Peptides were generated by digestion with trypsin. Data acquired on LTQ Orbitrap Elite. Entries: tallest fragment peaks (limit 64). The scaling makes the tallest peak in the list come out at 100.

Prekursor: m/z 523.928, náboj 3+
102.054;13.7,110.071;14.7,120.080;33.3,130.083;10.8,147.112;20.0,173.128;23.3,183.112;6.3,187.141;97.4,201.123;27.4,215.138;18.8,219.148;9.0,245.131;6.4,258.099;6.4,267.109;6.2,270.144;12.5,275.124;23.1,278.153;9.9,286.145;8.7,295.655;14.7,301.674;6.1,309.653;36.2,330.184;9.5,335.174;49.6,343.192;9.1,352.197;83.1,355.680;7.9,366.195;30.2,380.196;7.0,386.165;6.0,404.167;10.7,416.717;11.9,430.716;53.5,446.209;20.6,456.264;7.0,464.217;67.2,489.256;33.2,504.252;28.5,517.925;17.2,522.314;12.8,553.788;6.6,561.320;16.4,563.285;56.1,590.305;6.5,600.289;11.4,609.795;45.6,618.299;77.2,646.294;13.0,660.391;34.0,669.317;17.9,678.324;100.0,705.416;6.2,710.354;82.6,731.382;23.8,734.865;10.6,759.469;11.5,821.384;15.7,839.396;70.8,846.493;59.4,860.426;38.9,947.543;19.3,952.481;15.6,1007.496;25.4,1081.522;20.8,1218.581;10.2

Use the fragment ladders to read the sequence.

From precursor m/z 523.928 and charge 3+, the neutral mass comes to 1568.762 Da.

y ladder (C-terminus first), start = water + proton (19.018):
y1 147.112: +128.094 = K
y2 278.153: +131.041 = M
y3 335.174: +57.021 = G
y4 464.217: +129.043 = E
y5 563.285: +99.068 = V
y6 710.354: +147.069 = F
y7 839.396: +129.042 = E
y8 952.481: +113.085 = L/I
y9 1081.522: +129.041 = E
y10 1218.581: +137.059 = H
Final y -> MH+: 351.19 = a gap that this step does not resolve

b-ion ladder, read starting at the N-terminus, from a single proton (1.007):
b2 215.138: +214.131 = a gap that may be L/I + T (this step gives no order)
b3 352.197: +137.059 = H
b4 489.256: +137.059 = H
b5 618.299: +129.043 = E
b6 731.382: +113.083 = L/I
b7 860.426: +129.044 = E
b8 1007.496: +147.070 = F

These singly charged ions give only part of the sequence: [214.131]HHELEFVEGMK. Leu and Ile weigh the same, so both are written L.

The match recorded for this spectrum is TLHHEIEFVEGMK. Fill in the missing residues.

214.131: TL, 214.132 by calculation
Peptide mass: 1568.766 Da (calculated).

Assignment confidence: 0.99
Fragment ions: 147.112 (y1); 278.153 (y2); 335.174 (y3); 464.217 (y4); 563.285 (y5); 710.354 (y6); 355.680 (y6^2); 839.396 (y7); 952.481 (y8); 1081.522 (y9); 1218.581 (y10); 609.795 (y10^2); 678.324 (y11^2); 734.865 (y12^2); 215.138 (b2); 352.197 (b3); 489.256 (b4); 245.131 (b4^2); 618.299 (b5); 309.653 (b5^2); 731.382 (b6); 366.195 (b6^2); 860.426 (b7); 430.716 (b7^2); 1007.496 (b8); 504.252 (b8^2); 553.788 (b9^2); 446.209 (y4-18); 821.384 (y7-18); 669.317 (y11-18^2); 600.289 (b5-18); 187.141 (a2); 590.305 (a5); 517.925 (precursor-18^3); 267.109 (internal HE); 275.124 (internal HH); 404.167 (internal HHE); 102.054 (immonium E); 110.071 (immonium H); 120.080 (immonium F)